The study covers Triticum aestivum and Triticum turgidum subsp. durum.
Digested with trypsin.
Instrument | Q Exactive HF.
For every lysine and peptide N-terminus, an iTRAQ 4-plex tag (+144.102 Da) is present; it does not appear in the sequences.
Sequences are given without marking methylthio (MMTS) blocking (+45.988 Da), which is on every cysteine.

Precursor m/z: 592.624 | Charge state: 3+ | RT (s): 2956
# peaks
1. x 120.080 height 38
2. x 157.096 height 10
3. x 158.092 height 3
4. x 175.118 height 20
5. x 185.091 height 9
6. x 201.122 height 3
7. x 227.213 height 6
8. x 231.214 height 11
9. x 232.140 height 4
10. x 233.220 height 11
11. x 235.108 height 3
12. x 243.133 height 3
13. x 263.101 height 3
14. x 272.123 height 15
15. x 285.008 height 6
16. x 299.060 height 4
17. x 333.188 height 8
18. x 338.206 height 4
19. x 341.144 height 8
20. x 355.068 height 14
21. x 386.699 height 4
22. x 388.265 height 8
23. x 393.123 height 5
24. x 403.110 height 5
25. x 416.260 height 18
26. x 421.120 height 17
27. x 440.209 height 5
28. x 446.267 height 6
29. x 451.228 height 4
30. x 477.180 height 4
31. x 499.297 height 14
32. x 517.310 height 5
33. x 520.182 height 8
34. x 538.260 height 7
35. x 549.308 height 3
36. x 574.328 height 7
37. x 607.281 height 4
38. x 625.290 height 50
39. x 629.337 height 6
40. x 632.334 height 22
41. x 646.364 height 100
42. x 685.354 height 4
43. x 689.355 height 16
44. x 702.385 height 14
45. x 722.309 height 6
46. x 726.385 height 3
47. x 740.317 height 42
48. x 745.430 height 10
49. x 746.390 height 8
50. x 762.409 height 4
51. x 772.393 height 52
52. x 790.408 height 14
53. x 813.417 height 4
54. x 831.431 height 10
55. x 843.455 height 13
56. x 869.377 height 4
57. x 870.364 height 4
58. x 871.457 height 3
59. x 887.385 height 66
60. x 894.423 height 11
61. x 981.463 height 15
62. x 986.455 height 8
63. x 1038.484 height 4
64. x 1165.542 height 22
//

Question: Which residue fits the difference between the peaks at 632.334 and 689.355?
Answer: The residue mass of glycine (G) is 57.021, which matches the gap of 57.021.

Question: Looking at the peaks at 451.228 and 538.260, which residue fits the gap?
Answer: The two peaks differ by 87.032; this matches serine (S), residue mass 87.032.

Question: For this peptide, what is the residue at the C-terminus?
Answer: Residue: arginine (R).

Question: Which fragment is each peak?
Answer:
  175.118 y1+
  451.228 y3+
  538.260 y4+
  625.290 y5+
  740.317 y6+
  887.385 y7+
  986.455 y8+
  416.260 b3+
  517.310 b4+
  632.334 b5+
  689.355 b6+
  790.408 b7+
  158.092 y1-NH3+
  607.281 y5-H2O+
  722.309 y6-H2O+
  869.377 y7-H2O+
  870.364 y7-NH3+
  499.297 b4-H2O+
  772.393 b7-H2O+
  871.457 b8-H2O+
  388.265 a3+
  762.409 a7+
  201.122 TV internal
  235.108 SF internal
  263.101 FD internal
  120.080 imm. F

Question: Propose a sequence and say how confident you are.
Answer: GTLTDGTVFDSSFER (very high, 99%)

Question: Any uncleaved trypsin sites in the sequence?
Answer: No site was missed.